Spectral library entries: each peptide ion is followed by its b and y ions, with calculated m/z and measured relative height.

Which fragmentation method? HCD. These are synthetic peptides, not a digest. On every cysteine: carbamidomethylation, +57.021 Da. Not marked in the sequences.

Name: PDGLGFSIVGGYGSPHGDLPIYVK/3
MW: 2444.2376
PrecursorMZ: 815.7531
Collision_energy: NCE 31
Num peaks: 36
147.1128 24 y(1)
213.0870 19 b(2)
246.1812 24 y(2)
270.1085 100 b(3)
383.1925 21 b(4)
409.2445 21 y(3)
440.2140 14 b(5)
521.2900 8 y(9)(2+)
569.8164 11 y(10)(2+)
587.2824 10 b(6)
613.3324 7 y(11)(2+)
619.3813 24 y(5)
641.8431 7 y(12)(2+)
723.3748 13 y(13)(2+)
732.4655 7 y(6)
751.8856 13 y(14)(2+)
780.3963 44 y(15)(2+)
829.9305 46 y(16)(2+)
847.4924 5 y(7)
886.4669 17 b(9)
886.4725 17 y(17)(2+)
904.5139 17 y(8)
929.9885 39 y(18)(2+)
943.4883 8 b(10)
1003.5227 16 y(19)(2+)
1032.0334 22 y(20)(2+)
1041.5728 5 y(9)
1100.5391 5 b(22)(2+)
1117.0862 5 y(22)(2+)
1138.6255 21 y(10)
1225.6576 5 y(11)
1282.6790 10 y(12)
1445.7423 5 y(13)
1502.7638 4 y(14)
1559.7853 18 y(15)
1658.8536 6 y(16)

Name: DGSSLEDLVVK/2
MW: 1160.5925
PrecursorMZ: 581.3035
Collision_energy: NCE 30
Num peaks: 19
147.1128 35 y(1)
173.0557 37 b(2)
246.1812 36 y(2)
260.0877 28 b(3)
345.2496 17 y(3)
347.1198 6 b(4)
408.2473 8 y(7)(2+)
451.7633 5 y(8)(2+)
458.3337 14 y(4)
460.2038 4 b(5)
495.2793 2 y(9)(2+)
573.3607 31 y(5)
702.4033 100 y(6)
815.4873 58 y(7)
817.3574 3 b(8)
902.5193 59 y(8)
916.4258 3 b(9)
989.5513 12 y(9)
1046.5729 2 y(10)

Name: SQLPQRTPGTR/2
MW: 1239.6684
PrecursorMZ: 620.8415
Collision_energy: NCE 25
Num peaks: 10
175.1190 68 y(1)
216.0979 100 b(2)
329.1819 54 b(3)
430.2408 45 y(4)
456.7541 25 y(8)(2+)
513.2961 17 y(9)(2+)
531.2885 21 y(5)
710.3944 22 b(6)
811.4421 34 b(7)
1066.5640 50 b(10)

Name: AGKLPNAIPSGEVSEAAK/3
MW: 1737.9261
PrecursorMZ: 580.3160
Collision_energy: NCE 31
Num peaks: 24
129.0659 3 b(2)
147.1128 11 y(1)
218.1499 4 y(2)
257.1608 3 b(3)
289.1870 6 y(3)
291.1739 5 b(6)(2+)
326.6925 16 b(7)(2+)
370.2449 8 b(4)
383.2345 2 b(8)(2+)
418.2296 3 y(4)
487.7431 75 y(10)(2+)
505.2617 15 y(5)
579.8037 27 y(12)(2+)
581.3406 12 b(6)
604.3301 10 y(6)
652.3777 100 b(7)
685.3515 1 y(14)(2+)
733.3727 4 y(7)
741.8936 1 y(15)(2+)
761.3990 2 b(16)(2+)
765.4617 22 b(8)
790.3941 20 y(8)
877.4261 26 y(9)
974.4789 93 y(10)